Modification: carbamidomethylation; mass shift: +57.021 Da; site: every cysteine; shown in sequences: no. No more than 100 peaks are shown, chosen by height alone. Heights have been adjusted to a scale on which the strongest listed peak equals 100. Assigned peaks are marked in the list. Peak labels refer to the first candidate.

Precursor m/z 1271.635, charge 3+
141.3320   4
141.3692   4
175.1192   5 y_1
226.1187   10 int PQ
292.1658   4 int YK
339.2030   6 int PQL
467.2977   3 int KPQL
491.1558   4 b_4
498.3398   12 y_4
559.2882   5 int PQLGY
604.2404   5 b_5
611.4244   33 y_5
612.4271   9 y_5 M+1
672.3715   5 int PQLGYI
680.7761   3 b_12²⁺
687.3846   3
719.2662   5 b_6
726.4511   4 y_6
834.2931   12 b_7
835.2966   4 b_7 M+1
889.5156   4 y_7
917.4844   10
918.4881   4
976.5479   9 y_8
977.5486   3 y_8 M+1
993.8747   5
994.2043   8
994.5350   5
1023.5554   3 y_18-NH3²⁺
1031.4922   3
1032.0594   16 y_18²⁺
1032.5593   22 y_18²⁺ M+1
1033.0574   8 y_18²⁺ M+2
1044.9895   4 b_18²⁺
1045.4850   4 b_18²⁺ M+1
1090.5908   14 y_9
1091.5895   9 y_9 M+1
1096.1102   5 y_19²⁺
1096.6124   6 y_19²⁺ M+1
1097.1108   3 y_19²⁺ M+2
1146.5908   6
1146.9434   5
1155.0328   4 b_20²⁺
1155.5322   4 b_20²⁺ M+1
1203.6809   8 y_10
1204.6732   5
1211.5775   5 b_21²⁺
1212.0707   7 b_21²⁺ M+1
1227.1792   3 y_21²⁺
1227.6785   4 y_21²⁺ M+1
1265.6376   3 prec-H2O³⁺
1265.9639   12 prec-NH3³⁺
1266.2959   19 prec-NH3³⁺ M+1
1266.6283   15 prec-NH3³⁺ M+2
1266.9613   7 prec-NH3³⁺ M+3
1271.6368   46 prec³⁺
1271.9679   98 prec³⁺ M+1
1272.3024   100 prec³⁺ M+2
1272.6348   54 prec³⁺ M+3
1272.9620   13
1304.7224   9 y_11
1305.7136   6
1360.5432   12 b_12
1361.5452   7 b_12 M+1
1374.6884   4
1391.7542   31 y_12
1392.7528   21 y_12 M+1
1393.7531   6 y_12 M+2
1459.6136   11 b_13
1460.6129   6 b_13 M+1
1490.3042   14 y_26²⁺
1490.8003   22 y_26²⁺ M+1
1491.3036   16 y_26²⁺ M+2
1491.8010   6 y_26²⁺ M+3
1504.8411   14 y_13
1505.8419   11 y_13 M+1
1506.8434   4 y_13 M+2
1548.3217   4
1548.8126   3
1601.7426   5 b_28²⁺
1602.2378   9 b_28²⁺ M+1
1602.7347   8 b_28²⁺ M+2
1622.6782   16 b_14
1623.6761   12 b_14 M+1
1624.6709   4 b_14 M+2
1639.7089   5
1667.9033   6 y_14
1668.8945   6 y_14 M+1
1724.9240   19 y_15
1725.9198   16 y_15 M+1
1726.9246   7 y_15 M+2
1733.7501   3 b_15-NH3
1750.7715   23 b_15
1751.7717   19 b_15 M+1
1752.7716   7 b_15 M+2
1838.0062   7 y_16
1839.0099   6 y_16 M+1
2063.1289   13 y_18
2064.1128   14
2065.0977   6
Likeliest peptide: CTDNLDDPSRADVYKPQLGYISTLNSYDLPILR (confidence 0.99)
Mods: only the fixed ones; Elemental formula: C167H262N44O56S; Theoretical neutral mass: 3811.8727 Da; Explained intensity: 90%; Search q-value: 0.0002; Precursor neutral mass: 3811.883 Da; Residues whose order the peaks leave open: C1-N4, P8-D12, P16-Q17, P30-L32

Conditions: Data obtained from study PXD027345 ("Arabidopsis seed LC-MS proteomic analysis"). Species: Arabidopsis thaliana. Sample conditions: strain: Columbia-0; material: germinating seeds; genotype: wild type; extract: total protein, chloroform/methanol precipitation, tryptic digest. Proteolysis was carried out with trypsin. Tandem mass spectra were obtained on Q Exactive HF by means of HCD fragmentation.